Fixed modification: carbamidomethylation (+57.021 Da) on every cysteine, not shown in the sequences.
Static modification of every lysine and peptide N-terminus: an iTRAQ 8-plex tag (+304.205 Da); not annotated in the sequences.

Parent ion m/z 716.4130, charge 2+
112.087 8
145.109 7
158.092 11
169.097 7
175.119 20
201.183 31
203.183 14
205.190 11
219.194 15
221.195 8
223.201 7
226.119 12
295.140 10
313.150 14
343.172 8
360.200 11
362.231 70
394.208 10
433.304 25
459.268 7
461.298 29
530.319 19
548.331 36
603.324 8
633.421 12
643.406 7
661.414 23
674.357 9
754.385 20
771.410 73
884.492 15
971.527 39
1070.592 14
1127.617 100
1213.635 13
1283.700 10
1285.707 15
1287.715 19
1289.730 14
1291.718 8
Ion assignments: 112.087 R-NH3 immonium | 158.092 y(1)-NH3 | 169.097 int(PA) | 175.119 y(1) | 226.119 int(PAG) | 313.150 int(PAGS) | 343.172 y(4)-NH3 | 360.200 y(4) | 362.231 b(1) | 433.304 a(2) | 459.268 y(5) | 461.298 b(2) | 530.319 b(3)-H2O | 548.331 b(3) | 603.324 y(7) | 633.421 a(4) | 643.406 b(4)-H2O | 661.414 b(4) | 674.357 y(8) | 754.385 y(9)-NH3 | 771.410 y(9) | 884.492 y(10) | 971.527 y(11) | 1070.592 y(12)
Proposed peptide: GVSLPAGSVGAGR 99%
PTMs: only the fixed ones
Explained intensity: 63%
Cleavages seen: 9 of 12
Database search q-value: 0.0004
Species: Phaeodactylum tricornutum
Order taken from the database: G7-S8, G10-G12

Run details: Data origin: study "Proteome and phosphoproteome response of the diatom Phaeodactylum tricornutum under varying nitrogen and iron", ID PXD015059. Material from Phaeodactylum tricornutum was analysed. The diatom Phaeodactylum tricornutum was grown under varying iron levels over a diel cycle, or under short-term nitrogen changes with different nitrogen sources. The proteome and phosphoproteome were profiled with iTRAQ labelling to find phosphorylation changes tied to nutrient status. Sample conditions: material: cells. Proteins were cut into peptides with trypsin. MS/MS acquired on LTQ Orbitrap Velos.